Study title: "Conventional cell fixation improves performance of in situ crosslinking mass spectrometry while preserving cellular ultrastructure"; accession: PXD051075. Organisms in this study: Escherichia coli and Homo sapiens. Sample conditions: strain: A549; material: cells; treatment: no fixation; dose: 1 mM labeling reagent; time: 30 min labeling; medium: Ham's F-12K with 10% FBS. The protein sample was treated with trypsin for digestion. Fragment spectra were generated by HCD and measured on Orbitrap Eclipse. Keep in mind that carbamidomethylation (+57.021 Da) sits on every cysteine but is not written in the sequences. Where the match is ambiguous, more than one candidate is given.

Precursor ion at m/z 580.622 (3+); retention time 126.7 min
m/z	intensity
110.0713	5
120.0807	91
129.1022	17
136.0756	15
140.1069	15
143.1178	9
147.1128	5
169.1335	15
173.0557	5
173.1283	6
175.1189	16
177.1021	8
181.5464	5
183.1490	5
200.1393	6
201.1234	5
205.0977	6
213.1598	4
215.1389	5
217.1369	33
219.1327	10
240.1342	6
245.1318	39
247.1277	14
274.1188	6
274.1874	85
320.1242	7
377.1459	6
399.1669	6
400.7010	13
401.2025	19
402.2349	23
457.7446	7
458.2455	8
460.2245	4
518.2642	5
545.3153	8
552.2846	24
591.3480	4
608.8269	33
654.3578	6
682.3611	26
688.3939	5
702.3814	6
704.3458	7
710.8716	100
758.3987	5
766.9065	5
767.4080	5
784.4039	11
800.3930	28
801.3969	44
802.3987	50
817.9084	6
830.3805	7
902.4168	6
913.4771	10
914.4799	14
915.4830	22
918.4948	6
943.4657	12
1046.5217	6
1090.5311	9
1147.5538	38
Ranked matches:
1. DGFGFIK[+56.0262]CVDRDVR (90%)
PTMs: propionylation on K7
Chemical formula: C76H118N22O23S
Cleavages seen: 9 of 13
From protein: Cold shock domain-containing protein E1 (CSDE1, O75534)
Observed mass: 1738.844 Da
Residues the ladder does not order: D1-G2, C8-D10, R11-D12
What each peak is: [(120.0807, "Imm-F"), (173.0557, "b2"), (175.1189, "y1"), (177.1021, "int GF-CO"), (205.0977, "int GF"), (274.1874, "y2"), (320.1242, "b3"), (377.1459, "b4"), (458.2455, "int IK[+56.0262]C"), (460.2245, "y7++"), (545.3153, "y4"), (552.2846, "y8++"), (608.8269, "y9++"), (682.3611, "y10++"), (710.8716, "y11++"), (784.4039, "y12++"), (902.4168, "y7-NH3")]